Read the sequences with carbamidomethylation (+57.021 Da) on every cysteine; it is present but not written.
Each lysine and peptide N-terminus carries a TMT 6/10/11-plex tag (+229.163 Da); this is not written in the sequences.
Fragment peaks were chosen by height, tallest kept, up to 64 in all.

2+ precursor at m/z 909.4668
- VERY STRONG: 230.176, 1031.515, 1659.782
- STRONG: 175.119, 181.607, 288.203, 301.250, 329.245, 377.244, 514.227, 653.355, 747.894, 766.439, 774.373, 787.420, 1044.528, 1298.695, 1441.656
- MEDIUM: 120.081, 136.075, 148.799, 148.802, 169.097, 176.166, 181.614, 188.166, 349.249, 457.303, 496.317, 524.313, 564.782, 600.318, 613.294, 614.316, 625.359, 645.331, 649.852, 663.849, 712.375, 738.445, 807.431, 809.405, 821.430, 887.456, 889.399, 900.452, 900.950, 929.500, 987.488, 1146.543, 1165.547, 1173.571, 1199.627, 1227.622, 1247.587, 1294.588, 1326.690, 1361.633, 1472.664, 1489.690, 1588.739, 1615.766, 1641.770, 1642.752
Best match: FFELYDENNELR - 0.90
Modified residues: only the fixed ones; Formula: C80[13C]4H121N18[15N]O26; Mass error: +19.6 ppm; Bonds covered: 9 of 11; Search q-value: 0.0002; Protein: Oligopeptidase A (prlC, P27298); Position in protein: 393-404; Taxon: Escherichia coli; Residues whose order the peaks leave open: N8-E10
Fragment annotation: 653.36 = b3+, 774.37 = y6+, 1044.53 = b6+, 288.20 = y2+, 766.44 = b4+, 1441.66 = y11+, 175.12 = y1+, 1165.55 = y9+, 929.50 = b5+, 645.33 = y5+, 1294.59 = y10+, 1173.57 = b7+, 625.36 = a3+, 136.08 = Y immonium, 120.08 = F immonium, 889.40 = y7+

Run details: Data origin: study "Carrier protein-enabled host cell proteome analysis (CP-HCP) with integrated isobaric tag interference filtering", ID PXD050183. Sample organism: Escherichia coli. Recorded for this sample: strain: DH5-alpha; material: cell lysate digest; medium: LB broth. Protease for the digest: trypsin. Instrument: Orbitrap Fusion (fragmentation by HCD).